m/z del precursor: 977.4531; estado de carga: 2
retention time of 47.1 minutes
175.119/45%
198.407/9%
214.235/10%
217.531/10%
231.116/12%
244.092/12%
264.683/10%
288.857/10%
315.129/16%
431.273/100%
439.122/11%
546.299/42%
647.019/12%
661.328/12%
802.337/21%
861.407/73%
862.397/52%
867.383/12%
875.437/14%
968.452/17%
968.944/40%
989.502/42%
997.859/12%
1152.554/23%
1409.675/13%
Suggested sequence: MVNEAEQYKAEDDKQR, 0.99
Calculated monoisotopic mass: 1952.8898 Da; Matched intensity: 82%; Bond coverage: 9 of 15; Residues whose order the peaks leave open: M1-V2, N3-A5, E6-Q7, A10-E11, K14-Q15
Interpreted peaks: 175.119 is y1; 231.116 is b2; 244.092 is int NE; 315.129 is int NEA; 431.273 is y3; 546.299 is y4; 661.328 is y5; 802.337 is b7; 861.407 is y7; 862.397 is y14++; 968.452 is p-H2O++; 968.944 is p-NH3++; 989.502 is y8; 1152.554 is y9; 1409.675 is y11

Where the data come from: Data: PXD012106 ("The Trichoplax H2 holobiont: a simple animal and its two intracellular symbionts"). Sampled organism(s): Trichoplax sp. H2. Conditions of this sample: material: whole animals. Protein cleavage by trypsin. These are HCD spectra acquired on Q Exactive.